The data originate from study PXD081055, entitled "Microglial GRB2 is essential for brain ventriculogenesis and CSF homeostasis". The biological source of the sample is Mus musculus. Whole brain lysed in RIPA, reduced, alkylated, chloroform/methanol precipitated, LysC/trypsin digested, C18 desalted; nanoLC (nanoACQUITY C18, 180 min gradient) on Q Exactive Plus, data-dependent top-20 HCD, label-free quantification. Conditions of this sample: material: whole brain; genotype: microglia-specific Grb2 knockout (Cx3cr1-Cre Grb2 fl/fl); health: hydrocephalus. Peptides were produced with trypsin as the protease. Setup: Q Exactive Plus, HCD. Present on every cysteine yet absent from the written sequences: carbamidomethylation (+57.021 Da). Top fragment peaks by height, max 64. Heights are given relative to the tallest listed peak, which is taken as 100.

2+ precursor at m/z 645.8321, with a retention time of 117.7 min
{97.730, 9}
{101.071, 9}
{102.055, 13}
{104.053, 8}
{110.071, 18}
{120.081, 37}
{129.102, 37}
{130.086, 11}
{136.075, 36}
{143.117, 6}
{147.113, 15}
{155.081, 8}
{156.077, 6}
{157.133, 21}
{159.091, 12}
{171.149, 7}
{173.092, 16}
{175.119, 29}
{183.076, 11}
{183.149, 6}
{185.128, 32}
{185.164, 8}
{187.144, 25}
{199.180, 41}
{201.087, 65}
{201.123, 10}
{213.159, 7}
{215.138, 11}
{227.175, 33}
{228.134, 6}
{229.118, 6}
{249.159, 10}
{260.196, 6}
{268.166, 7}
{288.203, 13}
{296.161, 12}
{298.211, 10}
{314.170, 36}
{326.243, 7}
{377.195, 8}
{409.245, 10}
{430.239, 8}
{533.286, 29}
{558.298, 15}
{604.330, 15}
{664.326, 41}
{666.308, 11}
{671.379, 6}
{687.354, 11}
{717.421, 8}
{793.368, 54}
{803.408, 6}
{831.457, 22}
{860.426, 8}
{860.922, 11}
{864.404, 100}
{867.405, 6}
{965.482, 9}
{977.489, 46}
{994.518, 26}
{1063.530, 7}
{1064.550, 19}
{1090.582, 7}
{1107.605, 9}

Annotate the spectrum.
y1+	175.119
y3+	377.195
y5+	533.286
y6+	664.326
y7+	793.368
y8+	864.404
y9+	977.489
y10+	1090.582
b2+	201.087
b3+	314.170
b2-H2O+	183.076
b3-H2O+	296.161
b4-H2O+	409.245
a1+	102.055
a2+	173.092
internal-AL-CO	157.133
internal-AL	185.128
internal-LL-CO	199.180
internal-LL	227.175
internal-GVA	228.134
internal-ALL	298.211
M immonium	104.053

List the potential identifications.
  EALLAEMGVAMR (secure)

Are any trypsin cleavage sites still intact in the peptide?
No missed cleavages.

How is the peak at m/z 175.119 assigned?
The peak at m/z 175.119 is the ion y1+, which here means the last residue (R), charge 1+.

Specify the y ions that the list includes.
y1, y3, y5, y6, y7, y8, y9 and y10.